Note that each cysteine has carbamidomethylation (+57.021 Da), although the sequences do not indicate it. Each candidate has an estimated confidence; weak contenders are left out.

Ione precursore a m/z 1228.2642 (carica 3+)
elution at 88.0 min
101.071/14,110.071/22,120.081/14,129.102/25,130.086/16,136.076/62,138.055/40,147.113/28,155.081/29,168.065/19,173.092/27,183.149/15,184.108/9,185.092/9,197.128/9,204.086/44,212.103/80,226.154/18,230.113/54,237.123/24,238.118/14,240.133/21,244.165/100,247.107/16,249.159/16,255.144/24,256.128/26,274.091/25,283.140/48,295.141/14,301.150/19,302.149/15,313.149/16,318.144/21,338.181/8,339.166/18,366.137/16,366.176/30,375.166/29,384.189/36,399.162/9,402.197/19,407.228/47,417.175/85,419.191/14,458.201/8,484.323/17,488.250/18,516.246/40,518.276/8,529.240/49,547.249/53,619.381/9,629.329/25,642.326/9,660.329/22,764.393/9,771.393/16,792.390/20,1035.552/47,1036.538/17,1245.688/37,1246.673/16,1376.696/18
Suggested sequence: GATATYIEEDDVNNYSIHDVVMPLPGFDVIYPK (confidence 90%)
Modified residues: none
Chemical formula: C167H248N38O54S
Error: +4.3 ppm
Protein's organism: Homo sapiens
Measured neutral mass: 3681.771 Da
Labelled peaks:
101.071/14 <a2>,110.071/22 <H immonium>,120.081/14 <F immonium>,129.102/25 <y1-H2O>,130.086/16 <y1-NH3>,136.076/62 <Y immonium>,138.055/40 <unassigned>,147.113/28 <y1>,155.081/29 <internal PG>,168.065/19 <unassigned>,173.092/27 <internal AT>,183.149/15 <unassigned>,184.108/9 <unassigned>,185.092/9 <unassigned>,197.128/9 <unassigned>,204.086/44 <unassigned>,212.103/80 <b3-H2O>,226.154/18 <y2-H2O>,230.113/54 <b3>,237.123/24 <unassigned>,238.118/14 <unassigned>,240.133/21 <unassigned>,244.165/100 <y2>,247.107/16 <unassigned>,249.159/16 <unassigned>,255.144/24 <unassigned>,256.128/26 <unassigned>,274.091/25 <unassigned>,283.140/48 <b4-H2O>,295.141/14 <unassigned>,301.150/19 <b4>,302.149/15 <internal PGF>,313.149/16 <unassigned>,318.144/21 <unassigned>,338.181/8 <internal SIH>,339.166/18 <unassigned>,366.137/16 <unassigned>,366.176/30 <internal IHD>,375.166/29 <unassigned>,384.189/36 <b5-H2O>,399.162/9 <unassigned>,402.197/19 <b5>,407.228/47 <y3>,417.175/85 <internal PGFD>,419.191/14 <internal GFDV>,458.201/8 <unassigned>,484.323/17 <unassigned>,488.250/18 <unassigned>,516.246/40 <internal PGFDV>,518.276/8 <y9++>,529.240/49 <unassigned>,547.249/53 <b6-H2O>,619.381/9 <y5>,629.329/25 <internal PGFDVI>,642.326/9 <unassigned>,660.329/22 <b7-H2O>,764.393/9 <unassigned>,771.393/16 <unassigned>,792.390/20 <unassigned>,1035.552/47 <y9>,1036.538/17 <unassigned>,1245.688/37 <y11>,1246.673/16 <unassigned>,1376.696/18 <unassigned>

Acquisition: This sample is of Homo sapiens origin. Digest: trypsin. Frag. method: HCD.